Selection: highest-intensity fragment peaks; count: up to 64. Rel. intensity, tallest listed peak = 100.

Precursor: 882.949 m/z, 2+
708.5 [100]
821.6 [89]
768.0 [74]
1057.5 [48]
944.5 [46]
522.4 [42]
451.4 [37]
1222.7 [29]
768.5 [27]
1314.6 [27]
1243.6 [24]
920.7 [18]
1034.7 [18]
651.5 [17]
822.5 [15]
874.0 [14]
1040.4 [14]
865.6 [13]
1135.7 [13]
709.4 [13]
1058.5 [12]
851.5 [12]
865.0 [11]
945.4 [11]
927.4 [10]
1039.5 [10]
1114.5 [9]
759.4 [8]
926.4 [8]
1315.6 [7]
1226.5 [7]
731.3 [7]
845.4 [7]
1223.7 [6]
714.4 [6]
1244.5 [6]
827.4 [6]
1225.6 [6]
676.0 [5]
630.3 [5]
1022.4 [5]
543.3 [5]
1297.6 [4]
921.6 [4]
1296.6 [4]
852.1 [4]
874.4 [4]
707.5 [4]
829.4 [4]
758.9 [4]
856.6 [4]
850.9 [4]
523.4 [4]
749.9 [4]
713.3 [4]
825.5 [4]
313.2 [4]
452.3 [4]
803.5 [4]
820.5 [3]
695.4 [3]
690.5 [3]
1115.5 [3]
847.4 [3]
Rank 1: DDPSQSTNVLGEAK(+304.21)
Reliability: confident, 99%
Close rivals: none found
Calculated monoisotopic mass: 1763.8862 Da | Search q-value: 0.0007 | Species: Staphylococcus aureus | Neutral mass: 1763.883 Da | Residues the ladder does not order: P3-S4
Annotation:
m/z 451.4: y1
m/z 522.4: y2
m/z 651.5: y3
m/z 708.5: y4
m/z 821.6: y5
m/z 920.7: y6
m/z 1034.7: y7
m/z 1135.7: y8
m/z 1222.7: y9
m/z 676.0: y10^2
m/z 768.0: y12^2
m/z 825.5: y13^2
m/z 543.3: b5
m/z 630.3: b6
m/z 731.3: b7
m/z 845.4: b8
m/z 944.5: b9
m/z 1057.5: b10
m/z 1114.5: b11
m/z 1243.6: b12
m/z 1314.6: b13
m/z 690.5: y4-H2O
m/z 803.5: y5-H2O
m/z 713.3: b7-H2O
m/z 714.4: b7-NH3
m/z 827.4: b8-H2O
m/z 926.4: b9-H2O
m/z 927.4: b9-NH3
m/z 1039.5: b10-H2O
m/z 1040.4: b10-NH3
m/z 1225.6: b12-H2O
m/z 1226.5: b12-NH3
m/z 1296.6: b13-H2O
m/z 1297.6: b13-NH3
m/z 874.0: precursor-H2O^2
m/z 452.3: y1 13C
m/z 523.4: y2 13C
m/z 709.4: y4 13C
m/z 822.5: y5 13C
m/z 921.6: y6 13C
m/z 945.4: b9 13C
m/z 1058.5: b10 13C
m/z 1115.5: b11 13C
m/z 1223.7: y9 13C
m/z 1244.5: b12 13C
m/z 1315.6: b13 13C

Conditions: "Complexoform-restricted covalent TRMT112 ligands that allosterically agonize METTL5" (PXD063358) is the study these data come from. Species of origin: Homo sapiens. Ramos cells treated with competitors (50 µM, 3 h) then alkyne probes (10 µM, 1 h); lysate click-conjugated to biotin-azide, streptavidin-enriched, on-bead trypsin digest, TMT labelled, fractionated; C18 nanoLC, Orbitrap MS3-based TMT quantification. Sample conditions: strain: Ramos; material: cells; extract: streptavidin enrichment of probe-labelled proteins (protein-directed ABPP); method: TMT multiplex, MS3, Orbitrap; multiplexed conditions: DMSO or competitors FWG-1A, FWG-1B, FWG-2A, FWG-2B (50 µM, 3 h) followed by alkyne probes FWG-3A, FWG-3B, FWG-4A, FWG-4B (10 µM, 1 h); fraction: 03. Digestion protease: trypsin. Tandem mass spectra were obtained by CID. MS2 resolution: low (0.5 m/z tolerance).